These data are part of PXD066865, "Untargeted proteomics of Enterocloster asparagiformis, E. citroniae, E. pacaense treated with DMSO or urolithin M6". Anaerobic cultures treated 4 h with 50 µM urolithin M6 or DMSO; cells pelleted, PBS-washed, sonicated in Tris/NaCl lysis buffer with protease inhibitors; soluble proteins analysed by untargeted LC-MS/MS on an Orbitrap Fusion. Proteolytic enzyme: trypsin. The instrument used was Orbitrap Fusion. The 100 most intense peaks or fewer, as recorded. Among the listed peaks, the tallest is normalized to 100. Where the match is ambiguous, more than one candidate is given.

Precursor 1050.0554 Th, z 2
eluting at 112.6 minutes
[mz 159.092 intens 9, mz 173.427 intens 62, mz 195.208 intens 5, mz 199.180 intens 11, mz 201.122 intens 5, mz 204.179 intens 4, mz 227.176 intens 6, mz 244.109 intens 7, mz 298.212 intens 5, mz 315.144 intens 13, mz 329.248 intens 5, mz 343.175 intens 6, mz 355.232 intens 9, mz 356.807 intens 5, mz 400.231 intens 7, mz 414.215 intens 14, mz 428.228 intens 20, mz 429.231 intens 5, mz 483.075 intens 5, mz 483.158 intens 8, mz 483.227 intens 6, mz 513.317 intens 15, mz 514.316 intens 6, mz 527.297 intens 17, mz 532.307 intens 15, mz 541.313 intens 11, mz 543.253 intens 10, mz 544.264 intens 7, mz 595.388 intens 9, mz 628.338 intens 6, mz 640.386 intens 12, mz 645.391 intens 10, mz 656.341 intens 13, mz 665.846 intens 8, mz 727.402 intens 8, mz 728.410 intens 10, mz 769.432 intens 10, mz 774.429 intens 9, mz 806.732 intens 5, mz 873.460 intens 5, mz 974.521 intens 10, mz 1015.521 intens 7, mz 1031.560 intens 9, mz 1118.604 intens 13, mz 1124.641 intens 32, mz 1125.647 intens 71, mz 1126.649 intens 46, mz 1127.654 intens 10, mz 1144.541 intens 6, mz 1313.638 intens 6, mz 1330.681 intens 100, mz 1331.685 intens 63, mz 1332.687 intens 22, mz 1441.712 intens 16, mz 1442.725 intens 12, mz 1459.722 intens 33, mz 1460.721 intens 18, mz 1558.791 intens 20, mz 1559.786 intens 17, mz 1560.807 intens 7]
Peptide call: IIAGWVEPDSGTVEIGQTVK (very high)
PTMs: none
Share of listed intensity explained: 58%
Cleavages seen: 11 of 19
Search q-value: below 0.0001
Precursor neutral mass: 2098.096 Da
Order taken from the database: P8-D9, G11-V13, G16-K20
Matched peaks: 532.307 [y5], 645.391 [y6 +I], 774.429 [y7 +E], 1031.560 [y10 +GTV], 1118.604 [y11 +S], 1330.681 [y13 +PD], 665.846 [y13^2+], 1459.722 [y14 +E], 1558.791 [y15 +V], 227.176 [b2 +II], 298.212 [b3 +A], 355.232 [b4 +G], 541.313 [b5 +W], 640.386 [b6 +V], 769.432 [b7 +E], 1313.638 [y13-17], 1441.712 [y14-18], 199.180 [a2], 513.317 [a5], 201.122 [TV internal], 244.109 [GW internal], 315.144 [AGW internal], 343.175 [GWV internal], 414.215 [AGWV internal], 428.228 [IAGW internal], 159.092 [immonium W], 429.231 [IAGW internal 13C], 514.316 [a5 13C], 1331.685 [y13 13C], 1332.687 [y13 13C2], 1442.725 [y14-18 13C], 1460.721 [y14 13C], 1559.786 [y15 13C]